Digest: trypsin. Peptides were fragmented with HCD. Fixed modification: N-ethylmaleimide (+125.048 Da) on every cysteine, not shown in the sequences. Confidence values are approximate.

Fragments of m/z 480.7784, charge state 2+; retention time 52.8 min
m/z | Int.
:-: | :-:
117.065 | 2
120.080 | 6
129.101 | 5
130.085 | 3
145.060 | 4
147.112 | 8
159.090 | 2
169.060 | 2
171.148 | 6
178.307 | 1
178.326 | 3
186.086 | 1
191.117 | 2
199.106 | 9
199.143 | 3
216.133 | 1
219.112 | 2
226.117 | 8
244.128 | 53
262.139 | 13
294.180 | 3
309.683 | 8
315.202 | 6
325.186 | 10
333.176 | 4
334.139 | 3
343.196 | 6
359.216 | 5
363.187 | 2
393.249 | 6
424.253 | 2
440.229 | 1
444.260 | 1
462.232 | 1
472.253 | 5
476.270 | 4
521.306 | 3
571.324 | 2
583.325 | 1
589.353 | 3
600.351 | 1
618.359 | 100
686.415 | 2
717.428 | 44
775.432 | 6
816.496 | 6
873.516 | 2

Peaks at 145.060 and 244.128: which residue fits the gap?
The match is valine (V): gap 99.068, residue mass 99.068.

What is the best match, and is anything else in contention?
SGVVPQVFK
Confidence in the match: very strong, 99%
Other contenders: none

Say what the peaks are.
618.359 y5, 244.128 b3, 717.428 y6, 325.186 b4-18, 226.117 b3-18, 147.112 y1, 309.683 y5^2+, 816.496 y7, 120.080 imm F, 393.249 y3, 315.202 a4, 343.196 b4, 171.148 internal VV-28, 129.101 y1-18, 359.216 y6^2+, 472.253 internal PQVF, 145.060 b2, 294.180 y2, 521.306 y4, 199.143 internal VV, 130.085 y1-17, 873.516 y8, 117.065 a2, 424.253 internal VVPQ, 216.133 a3
Probable co-eluting peptide: ANWLLSEK, charge 2, m/z 480.76; its peaks: 186.086 b2, 363.187 y3, 476.270 y4, 589.353 y5, 775.432 y6